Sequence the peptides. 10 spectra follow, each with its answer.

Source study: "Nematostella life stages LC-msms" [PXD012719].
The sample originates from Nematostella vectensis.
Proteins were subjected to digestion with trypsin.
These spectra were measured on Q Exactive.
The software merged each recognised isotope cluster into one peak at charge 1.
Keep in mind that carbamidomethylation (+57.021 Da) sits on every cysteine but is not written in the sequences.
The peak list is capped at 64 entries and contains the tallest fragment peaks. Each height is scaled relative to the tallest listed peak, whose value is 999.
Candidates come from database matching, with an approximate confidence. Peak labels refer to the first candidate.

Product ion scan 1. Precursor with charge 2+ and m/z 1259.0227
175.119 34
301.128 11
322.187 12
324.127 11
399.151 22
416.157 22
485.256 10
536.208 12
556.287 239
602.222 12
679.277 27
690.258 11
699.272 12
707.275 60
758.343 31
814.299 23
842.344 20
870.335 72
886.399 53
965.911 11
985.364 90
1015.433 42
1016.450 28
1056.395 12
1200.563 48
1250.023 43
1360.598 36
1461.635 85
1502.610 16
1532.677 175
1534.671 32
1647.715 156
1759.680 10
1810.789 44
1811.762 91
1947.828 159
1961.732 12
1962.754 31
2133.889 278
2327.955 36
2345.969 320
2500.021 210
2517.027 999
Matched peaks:
175.119 y1
322.187 y2
485.256 y3
556.287 y4
758.343 y6
886.399 y7
1015.433 y8
1200.563 y10
1360.598 y11
1461.635 y12
1532.677 y13
1647.715 y14
1810.789 y15
1947.828 y16
2133.889 y18
2345.969 y20
707.275 b7
870.335 b8
985.364 b9
1056.395 b10
1502.610 b14
1759.680 b16
1961.732 b18
965.911 y16-NH3(2+)
2327.955 y20-H2O
690.258 b7-NH3
679.277 a7
842.344 a8
1250.023 parent-H2O(2+)
2517.027 parent
301.128 HY internal
324.127 GEH internal
399.151 PDGE internal
416.157 HYD internal
536.208 PDGEH internal
699.272 PDGEHY internal
Proposed sequence: GNPDGEHYDATCGKEQSN[Deamidated]AYFR
ID confidence: 99%
Formula: C105H149N31O40S
Theoretical neutral mass: 2516.0299 Da
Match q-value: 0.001
Order not shown by the fragments: G1-N2, P3-D4, G5-E6, G13-K14, S17-N18

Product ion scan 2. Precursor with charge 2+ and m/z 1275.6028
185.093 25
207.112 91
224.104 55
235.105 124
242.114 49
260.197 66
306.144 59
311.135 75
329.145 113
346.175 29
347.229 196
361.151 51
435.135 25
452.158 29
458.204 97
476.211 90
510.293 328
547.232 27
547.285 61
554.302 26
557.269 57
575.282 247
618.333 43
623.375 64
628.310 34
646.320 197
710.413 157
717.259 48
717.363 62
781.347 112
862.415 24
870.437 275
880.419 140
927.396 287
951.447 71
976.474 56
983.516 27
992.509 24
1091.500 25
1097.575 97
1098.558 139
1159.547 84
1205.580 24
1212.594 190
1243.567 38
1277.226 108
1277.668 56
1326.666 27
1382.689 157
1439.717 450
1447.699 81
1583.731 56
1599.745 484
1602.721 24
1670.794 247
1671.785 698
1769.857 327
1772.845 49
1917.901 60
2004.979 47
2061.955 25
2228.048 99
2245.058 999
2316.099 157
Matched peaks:
260.197 y2
347.229 y3
510.293 y4
623.375 y5
710.413 y6
870.437 y7
983.516 y8
1097.575 y9
1212.594 y10
1382.689 y12
1439.717 y13
1599.745 y14
1670.794 y15
1769.857 y16
2245.058 y21
2316.099 y22
235.105 b2
306.144 b3
781.347 b8
880.419 b9
951.447 b10
2228.048 y21-NH3
862.415 b9-H2O
207.112 a2
185.093 PS internal
224.104 PSG-H2O internal
242.114 PSG internal
329.145 PSGS internal
361.151 ICS internal
476.211 PSGSF internal
575.282 PSGSFV internal
Proposed sequence: AYAPSGSFVACGGLDNICSIYSLK
ID confidence: 99%
Formula: C112H172N28O36S2
Theoretical neutral mass: 2549.1930 Da
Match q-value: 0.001
Order not shown by the fragments: A1-Y2, P4-F8, G13-L14, L23-K24

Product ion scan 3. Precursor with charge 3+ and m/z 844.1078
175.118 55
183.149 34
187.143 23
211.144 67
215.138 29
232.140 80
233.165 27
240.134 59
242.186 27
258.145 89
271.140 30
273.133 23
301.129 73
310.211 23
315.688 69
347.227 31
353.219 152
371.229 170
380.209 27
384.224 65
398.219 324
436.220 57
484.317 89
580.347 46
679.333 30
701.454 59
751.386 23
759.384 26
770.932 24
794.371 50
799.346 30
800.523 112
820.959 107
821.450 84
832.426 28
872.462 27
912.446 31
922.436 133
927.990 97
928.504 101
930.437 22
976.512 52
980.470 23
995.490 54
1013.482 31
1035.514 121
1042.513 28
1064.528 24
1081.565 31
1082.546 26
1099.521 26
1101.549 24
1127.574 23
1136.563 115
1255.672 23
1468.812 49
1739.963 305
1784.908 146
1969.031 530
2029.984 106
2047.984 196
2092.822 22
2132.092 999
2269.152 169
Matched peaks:
175.118 y1
232.140 y2
315.688 y5(2+)
1468.812 y13
820.959 y15(2+)
1739.963 y16
927.990 y17(2+)
1969.031 y18
2132.092 y19
2269.152 y20
398.219 b3
1784.908 b16
976.512 y18-NH3(2+)
380.209 b3-H2O
233.165 a2
183.149 PL-CO internal
187.143 LT-CO internal
211.144 PL internal
215.138 LT internal
273.133 HY-CO internal
301.129 HY internal
353.219 APLA internal
Proposed sequence: FIHYNDVTAPLALTDLDRLEGR selected as M+1
ID confidence: 99%
Formula: C113H177N31O35
Theoretical neutral mass: 2528.3023 Da
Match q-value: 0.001
Order not shown by the fragments: F1-I2, T8-A9, P10-L16, R18-E20

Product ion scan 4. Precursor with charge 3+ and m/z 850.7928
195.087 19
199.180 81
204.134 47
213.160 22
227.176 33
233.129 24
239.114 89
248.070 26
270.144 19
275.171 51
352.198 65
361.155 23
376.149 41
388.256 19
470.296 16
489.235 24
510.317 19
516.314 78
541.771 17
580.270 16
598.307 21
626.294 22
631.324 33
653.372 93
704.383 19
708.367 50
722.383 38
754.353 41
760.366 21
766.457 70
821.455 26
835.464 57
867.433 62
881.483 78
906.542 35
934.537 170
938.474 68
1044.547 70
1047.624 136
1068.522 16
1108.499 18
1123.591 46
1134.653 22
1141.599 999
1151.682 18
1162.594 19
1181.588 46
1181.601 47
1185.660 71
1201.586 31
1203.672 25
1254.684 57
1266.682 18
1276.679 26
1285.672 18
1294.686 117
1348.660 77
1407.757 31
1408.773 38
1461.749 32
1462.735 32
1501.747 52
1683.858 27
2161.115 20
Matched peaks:
204.134 y2
275.171 y3
388.256 y4
516.314 y6
653.372 y7
766.457 y8
881.483 y9
1044.547 y10
1141.599 y11
1254.684 y12
1501.747 y14
227.176 b2
470.296 b4
722.383 b6
835.464 b7
934.537 b8
1047.624 b9
1134.653 b10
1294.686 b11
1407.757 b12
704.383 b12(2+)
2161.115 b19
1123.591 y11-H2O
1276.679 b11-H2O
199.180 a2
906.542 a8
1266.682 a11
195.087 HG internal
213.160 IV internal
248.070 SC internal
361.155 ISC internal
376.149 PYD internal
489.235 LPYD internal
626.294 PYDLH internal
Proposed sequence: LIKDHDIVISCLPYDLHGAIAGK selected as M+2
ID confidence: 99%
Formula: C115H186N30O33S
Theoretical neutral mass: 2547.3519 Da
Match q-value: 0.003
Order not shown by the fragments: K3-D4, H5-D6, G18-A19, G22-K23

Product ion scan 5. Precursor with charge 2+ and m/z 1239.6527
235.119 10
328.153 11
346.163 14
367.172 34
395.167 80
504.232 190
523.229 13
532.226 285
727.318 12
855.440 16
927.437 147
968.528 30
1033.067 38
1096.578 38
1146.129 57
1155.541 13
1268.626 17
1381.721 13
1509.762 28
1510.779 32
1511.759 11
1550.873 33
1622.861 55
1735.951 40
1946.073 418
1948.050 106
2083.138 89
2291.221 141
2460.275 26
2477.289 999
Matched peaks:
523.229 y4
727.318 y6
927.437 y8
1155.541 y10
1268.626 y11
1381.721 y12
1509.762 y13
1622.861 y14
1735.951 y15
1946.073 y17
2083.138 y18
2291.221 y20
1146.129 y20(2+)
395.167 b4
532.226 b5
855.440 b8
968.528 b9
1096.578 b10
1550.873 b14
1033.067 y18-H2O(2+)
367.172 a4
504.232 a5
2477.289 parent
235.119 HP internal
346.163 AHH internal
Proposed sequence: ADAHHPLLIQLILDSLGFTCSR selected as M+1
ID confidence: 99%
Formula: C110H177N31O32S
Theoretical neutral mass: 2476.2897 Da
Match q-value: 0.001
Order not shown by the fragments: A1-D2, A3-H4, P6-L7, L13-D14, S15-L16, G17-F18, T19-R22

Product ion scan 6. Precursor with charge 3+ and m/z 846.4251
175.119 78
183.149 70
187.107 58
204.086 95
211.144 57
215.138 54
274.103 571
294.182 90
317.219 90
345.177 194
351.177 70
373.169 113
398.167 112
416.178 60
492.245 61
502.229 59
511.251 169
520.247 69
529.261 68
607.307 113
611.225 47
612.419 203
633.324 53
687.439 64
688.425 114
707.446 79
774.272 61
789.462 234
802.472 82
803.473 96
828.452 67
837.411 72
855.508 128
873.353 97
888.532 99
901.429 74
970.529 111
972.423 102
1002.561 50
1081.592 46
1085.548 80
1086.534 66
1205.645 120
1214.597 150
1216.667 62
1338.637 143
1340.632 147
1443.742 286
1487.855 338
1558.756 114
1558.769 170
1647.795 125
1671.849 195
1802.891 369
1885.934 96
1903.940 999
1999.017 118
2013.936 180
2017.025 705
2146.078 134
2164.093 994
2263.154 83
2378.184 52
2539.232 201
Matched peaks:
175.119 y1
612.419 y5
855.508 y7
970.529 y8
1085.548 y9
1214.597 y10
1443.742 y12
1558.769 y13
1671.849 y14
1802.891 y15
1903.940 y16
2017.025 y17
2164.093 y18
2263.154 y19
2378.184 y20
274.103 b3
373.169 b4
633.324 b6
1885.934 y16-H2O
1999.017 y17-H2O
2146.078 y18-H2O
502.229 b5-H2O
345.177 a4
183.149 PL-CO internal
211.144 PL internal
215.138 LT internal
Proposed sequence: TGDVFLTMIDTKEDDNEPLKVR selected as M+1
ID confidence: 99%
Formula: C109H178N28O39S
Theoretical neutral mass: 2535.2527 Da
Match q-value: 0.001
Order not shown by the fragments: T1-G2, T11-K12, N16-E17, P18-V21

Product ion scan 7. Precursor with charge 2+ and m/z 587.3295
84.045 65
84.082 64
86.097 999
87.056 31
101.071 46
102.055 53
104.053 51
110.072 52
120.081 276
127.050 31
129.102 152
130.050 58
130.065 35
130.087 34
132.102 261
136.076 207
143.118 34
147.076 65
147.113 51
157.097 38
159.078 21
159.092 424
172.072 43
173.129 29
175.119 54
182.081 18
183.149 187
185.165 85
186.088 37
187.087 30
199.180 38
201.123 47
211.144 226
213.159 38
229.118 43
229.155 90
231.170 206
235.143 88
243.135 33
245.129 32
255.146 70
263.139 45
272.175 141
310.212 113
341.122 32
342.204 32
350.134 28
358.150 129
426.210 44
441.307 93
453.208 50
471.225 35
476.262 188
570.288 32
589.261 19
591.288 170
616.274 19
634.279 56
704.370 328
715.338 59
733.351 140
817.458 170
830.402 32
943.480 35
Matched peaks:
132.102 y1
231.170 y2
441.307 y4
263.139 b2
634.279 b6
733.351 b7
830.402 b8
943.480 b9
213.159 y2-H2O
245.129 b2-H2O
616.274 b6-H2O
715.338 b7-H2O
235.143 a2
310.212 VPI internal
350.134 YEG internal
84.045 imm E-H2O
86.097 imm L/I
101.071 imm Q
102.055 imm E
136.076 imm Y
Proposed sequence: VYEGQGVPIVI
ID confidence: 99%
Formula: C55H88N12O16
Theoretical neutral mass: 1172.6441 Da
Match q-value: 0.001
Order not shown by the fragments: V1-Y2, E3-G6

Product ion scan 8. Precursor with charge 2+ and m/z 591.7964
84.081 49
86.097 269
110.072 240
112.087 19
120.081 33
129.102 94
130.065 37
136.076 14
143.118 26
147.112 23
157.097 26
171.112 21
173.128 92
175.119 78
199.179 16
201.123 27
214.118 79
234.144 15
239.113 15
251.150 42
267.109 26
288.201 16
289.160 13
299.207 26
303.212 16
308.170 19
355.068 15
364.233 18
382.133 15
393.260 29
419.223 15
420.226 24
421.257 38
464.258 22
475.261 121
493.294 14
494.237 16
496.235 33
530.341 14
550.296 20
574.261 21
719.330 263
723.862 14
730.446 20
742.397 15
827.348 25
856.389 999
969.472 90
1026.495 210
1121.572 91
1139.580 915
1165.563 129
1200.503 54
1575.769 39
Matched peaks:
175.119 y1
289.160 y2
475.261 y4
719.330 y6
856.389 y7
969.472 y8
1026.495 y9
157.097 b1
214.118 b2
464.258 b4
129.102 a1
299.207 a3
143.118 GI-CO internal
171.112 GI internal
239.113 HE-CO internal
251.150 IH internal
267.109 HE internal
308.170 GIH internal
382.133 HED internal
86.097 imm L/I
110.072 imm H
112.087 imm R-NH3
Proposed sequence: [Carbamyl]-LGIHEDSVNR
ID confidence: 85%
Formula: C48H79N17O18
Theoretical neutral mass: 1181.5789 Da
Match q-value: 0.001
Order not shown by the fragments: E5-D6, S7-V8

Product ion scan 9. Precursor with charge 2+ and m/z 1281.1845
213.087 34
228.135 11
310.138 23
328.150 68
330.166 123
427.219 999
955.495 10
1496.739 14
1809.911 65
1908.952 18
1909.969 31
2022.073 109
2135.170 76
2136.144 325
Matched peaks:
330.166 y3
427.219 y4
228.135 b2
1496.739 b15
1809.911 b18
1908.952 b19
2022.073 b20
2135.170 b21
213.087 PD internal
310.138 PPD internal
1909.969 b19 iso1
Proposed sequence: VQFADASVSNGVLHAIEAVLLPPDV
ID confidence: 90%
Formula: C116H185N29O36
Theoretical neutral mass: 2560.3537 Da
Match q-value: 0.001
Order not shown by the fragments: V1-Q2, F3-A15, I16-A18, P23-V25

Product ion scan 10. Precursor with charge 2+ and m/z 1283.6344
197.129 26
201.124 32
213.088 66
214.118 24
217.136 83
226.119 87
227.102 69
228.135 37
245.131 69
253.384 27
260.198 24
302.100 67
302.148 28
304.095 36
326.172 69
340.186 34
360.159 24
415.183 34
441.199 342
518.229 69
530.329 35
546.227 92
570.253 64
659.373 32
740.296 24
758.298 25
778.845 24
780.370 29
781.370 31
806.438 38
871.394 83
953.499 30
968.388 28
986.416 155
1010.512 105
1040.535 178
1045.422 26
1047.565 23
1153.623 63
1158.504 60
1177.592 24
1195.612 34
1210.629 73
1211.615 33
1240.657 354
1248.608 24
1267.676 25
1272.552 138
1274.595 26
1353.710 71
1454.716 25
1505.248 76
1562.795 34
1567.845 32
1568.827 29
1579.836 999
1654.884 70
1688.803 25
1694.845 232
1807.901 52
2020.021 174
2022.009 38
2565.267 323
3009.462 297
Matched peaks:
260.198 y2
530.329 y5
659.373 y6
806.438 y7
953.499 y8
1040.535 y9
1153.623 y10
1240.657 y11
1579.836 y14
1694.845 y15
2020.021 y18
1010.512 y18(2+)
245.131 b2
302.148 b3
546.227 b5
758.298 b7
871.394 b8
986.416 b9
1562.795 y14-NH3
740.296 b7-H2O
968.388 b9-H2O
217.136 a2
518.229 a5
1274.595 parent-NH3(2+)
201.124 IS internal
213.088 PD internal
214.118 NV internal
227.102 EP internal
302.100 GDE internal
304.095 MGD internal
326.172 PDL internal
340.186 PEI internal
441.199 PDLD internal
Proposed sequence: LMGDEPDLDPEISLSFFEGNVLK selected as M+1
ID confidence: 90%
Formula: C115H177N25O39S
Theoretical neutral mass: 2564.2356 Da
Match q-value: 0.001
Order not shown by the fragments: L1-M2, D4-E5, P6-D7, P10-I12, G19-V21, L22-K23